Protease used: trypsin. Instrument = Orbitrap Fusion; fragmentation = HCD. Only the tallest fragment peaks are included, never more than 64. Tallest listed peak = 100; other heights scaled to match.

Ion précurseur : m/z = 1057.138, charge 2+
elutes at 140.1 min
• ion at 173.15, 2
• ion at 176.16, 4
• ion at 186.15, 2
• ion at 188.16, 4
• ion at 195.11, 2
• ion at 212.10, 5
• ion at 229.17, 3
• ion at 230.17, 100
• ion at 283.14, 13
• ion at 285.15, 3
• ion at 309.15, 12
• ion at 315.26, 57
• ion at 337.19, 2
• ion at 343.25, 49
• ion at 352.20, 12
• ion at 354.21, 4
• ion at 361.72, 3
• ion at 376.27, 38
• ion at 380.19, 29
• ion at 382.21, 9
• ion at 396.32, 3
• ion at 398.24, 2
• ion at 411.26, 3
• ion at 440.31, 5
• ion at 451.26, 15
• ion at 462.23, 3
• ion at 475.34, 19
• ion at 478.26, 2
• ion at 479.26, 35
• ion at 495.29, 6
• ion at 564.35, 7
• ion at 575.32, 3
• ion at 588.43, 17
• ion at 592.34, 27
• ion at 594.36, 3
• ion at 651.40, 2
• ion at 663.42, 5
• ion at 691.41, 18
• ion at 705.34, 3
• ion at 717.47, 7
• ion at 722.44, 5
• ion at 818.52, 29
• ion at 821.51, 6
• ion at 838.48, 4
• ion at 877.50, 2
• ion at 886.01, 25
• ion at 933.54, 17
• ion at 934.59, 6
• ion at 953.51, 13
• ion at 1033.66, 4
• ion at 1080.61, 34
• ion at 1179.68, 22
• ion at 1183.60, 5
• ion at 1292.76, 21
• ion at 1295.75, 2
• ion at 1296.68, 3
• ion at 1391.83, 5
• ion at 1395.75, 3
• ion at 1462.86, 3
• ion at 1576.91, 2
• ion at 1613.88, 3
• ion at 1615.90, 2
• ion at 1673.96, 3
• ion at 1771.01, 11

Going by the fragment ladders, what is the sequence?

Precursor m/z 1057.138 at 2+ works out to 2112.261 Da neutral mass.

y series | from C-terminus | start H2O + H+ (19.018):
y1 376.27: +357.25 = K(+229.16)
y2 475.34: +99.07 = V
y3 588.43: +113.09 = L/I
y4 717.47: +129.04 = E
y5 818.52: +101.05 = T
y6 933.54: +115.02 = D
y7 1080.61: +147.07 = F
y8 1179.68: +99.07 = V
y9 1292.76: +113.08 = L/I
y10 1391.83: +99.07 = V
y11 1462.86: +71.03 = A
y12 1576.91: +114.05 = N
y13 1673.96: +97.05 = P
y14 1771.01: +97.05 = P
Gap between the last y ion and the whole peptide (MH+): 342.26 = L/I with the terminal +229.16

For the b series, read from the N-terminus and start from a proton (1.007):
b1 343.25: +342.24 = L/I with the terminal +229.16
b2 440.31: +97.06 = P
b4 651.40: +211.09 = possibly N + P
b5 722.44: +71.04 = A
b6 821.51: +99.07 = V
b7 934.59: +113.08 = L/I
b8 1033.66: +99.07 = V
b10 1295.75: +262.09 = possibly D + F, or M + M

Assigned peptide (+229.16)-IPPNAVLVFDTELVK(+229.16), theoretical mass 2112.260 Da. The masses do not tell L from I, so that choice is not read from the ladders.

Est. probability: 99%
Matched peaks: 195.11 (int. PP); 212.10 (int. PN); 230.17 (tag ion); 283.14 (int. PNA); 285.15 (int. NAV); 309.15 (int. PPN); 315.26 (a1); 343.25 (b1); 376.27 (y1); 380.19 (int. PPNA); 382.21 (int. PNAV); 398.24 (int. NAVL); 440.31 (b2); 475.34 (y2); 479.26 (int. PPNAV); 495.29 (int. PNAVL); 588.43 (y3); 592.34 (int. PPNAVL); 594.36 (int. PNAVLV); 651.40 (b4); 717.47 (y4); 722.44 (b5); 818.52 (y5); 821.51 (b6); 877.50 (y14-NH3 2+); 886.01 (y14 2+); 933.54 (y6); 934.59 (b7); 1033.66 (b8); 1080.61 (y7); 1179.68 (y8); 1292.76 (y9); 1295.75 (b10); 1391.83 (y10); 1462.86 (y11); 1576.91 (y12); 1673.96 (y13); 1771.01 (y14)